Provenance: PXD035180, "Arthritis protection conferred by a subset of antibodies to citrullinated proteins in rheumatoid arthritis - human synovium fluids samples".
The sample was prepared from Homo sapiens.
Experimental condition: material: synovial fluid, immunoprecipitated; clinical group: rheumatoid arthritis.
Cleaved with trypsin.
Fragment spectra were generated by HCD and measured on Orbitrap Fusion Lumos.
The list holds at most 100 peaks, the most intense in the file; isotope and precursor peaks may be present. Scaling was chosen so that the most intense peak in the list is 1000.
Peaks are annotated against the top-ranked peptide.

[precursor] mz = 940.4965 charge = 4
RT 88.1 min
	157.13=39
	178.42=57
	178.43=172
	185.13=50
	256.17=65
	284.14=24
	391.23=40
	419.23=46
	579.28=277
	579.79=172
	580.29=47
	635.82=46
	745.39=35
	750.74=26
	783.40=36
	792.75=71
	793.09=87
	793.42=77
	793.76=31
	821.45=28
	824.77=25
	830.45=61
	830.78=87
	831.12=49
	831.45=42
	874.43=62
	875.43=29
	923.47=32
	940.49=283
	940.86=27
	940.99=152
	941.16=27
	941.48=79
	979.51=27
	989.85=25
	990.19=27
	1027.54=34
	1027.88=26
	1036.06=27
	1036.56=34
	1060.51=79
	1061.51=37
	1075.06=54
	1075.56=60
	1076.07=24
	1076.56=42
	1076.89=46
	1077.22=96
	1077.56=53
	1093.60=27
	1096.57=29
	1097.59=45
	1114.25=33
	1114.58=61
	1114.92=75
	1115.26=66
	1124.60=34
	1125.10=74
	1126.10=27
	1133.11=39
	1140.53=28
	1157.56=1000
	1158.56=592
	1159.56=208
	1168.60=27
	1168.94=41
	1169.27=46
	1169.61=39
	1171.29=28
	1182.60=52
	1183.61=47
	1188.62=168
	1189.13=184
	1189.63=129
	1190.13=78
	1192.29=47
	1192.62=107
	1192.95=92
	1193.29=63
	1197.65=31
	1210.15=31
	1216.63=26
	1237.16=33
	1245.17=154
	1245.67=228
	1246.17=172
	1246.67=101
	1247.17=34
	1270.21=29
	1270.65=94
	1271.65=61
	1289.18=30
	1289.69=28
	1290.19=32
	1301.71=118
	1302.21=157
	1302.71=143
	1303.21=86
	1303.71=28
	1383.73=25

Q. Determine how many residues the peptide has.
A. 32 residues long.

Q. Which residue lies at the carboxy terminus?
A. Lysine, i.e. K.

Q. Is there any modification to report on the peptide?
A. Yes, this peptide carries oxidation on M6 and oxidation on M8.

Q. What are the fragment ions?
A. a2 = 157.13; b2 = 185.13; b3 = 256.17; int PW = 284.14; a4 = 391.23; b4 = 419.23; y9²⁺ = 579.28; y9²⁺ iso1 = 579.79; y9²⁺ iso2 = 580.29; y10²⁺ = 635.82; y6 = 745.39; b14²⁺ = 783.40; b21³⁺ = 792.75; b21³⁺ iso1 = 793.09; b21³⁺ iso2 = 793.42; b21³⁺ iso3 = 793.76; b22³⁺ = 830.45; b22³⁺ iso1 = 830.78; b22³⁺ iso2 = 831.12; b22³⁺ iso3 = 831.45; y7 = 874.43; y7 iso1 = 875.43; y25³⁺ = 989.85; y25³⁺ iso1 = 990.19; y26³⁺ = 1027.54; y26³⁺ iso1 = 1027.88; y8 = 1060.51; y8 iso1 = 1061.51; b19²⁺ = 1075.06; b19²⁺ iso1 = 1075.56; b19²⁺ iso2 = 1076.07; b19²⁺ iso3 = 1076.56; y28³⁺ = 1114.25; y28³⁺ iso1 = 1114.58; y28³⁺ iso2 = 1114.92; y28³⁺ iso3 = 1115.26; b20²⁺ = 1124.60; b20²⁺ iso1 = 1125.10; y19²⁺ = 1133.11; y9-NH3 = 1140.53; y9 = 1157.56; y9 iso1 = 1158.56; y9 iso2 = 1159.56; y29³⁺ = 1168.60; y29³⁺ iso1 = 1168.94; y29³⁺ iso2 = 1169.27; y29³⁺ iso3 = 1169.61; b10 = 1182.60; b10 iso1 = 1183.61; b21²⁺ = 1188.62; b21²⁺ iso1 = 1189.13; b21²⁺ iso2 = 1189.63; b21²⁺ iso3 = 1190.13; y30³⁺ = 1192.29; y30³⁺ iso1 = 1192.62; y30³⁺ iso2 = 1192.95; y30³⁺ iso3 = 1193.29; b22²⁺ = 1245.17; b22²⁺ iso1 = 1245.67; b22²⁺ iso2 = 1246.17; b22²⁺ iso3 = 1246.67; y10 = 1270.65; y10 iso1 = 1271.65; y22²⁺ = 1289.18; y22²⁺ iso1 = 1289.69; y22²⁺ iso2 = 1290.19; b23²⁺ = 1301.71; b23²⁺ iso1 = 1302.21; b23²⁺ iso2 = 1302.71; b23²⁺ iso3 = 1303.21; y11 = 1383.73

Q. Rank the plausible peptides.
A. LAAYLM[Oxidation]LM[Oxidation]RSPSQADINKIVQILPWEQNEQVK - firm, 99%

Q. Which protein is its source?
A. Apolipoprotein B-100 (APOB, P04114), residues 559 to 590.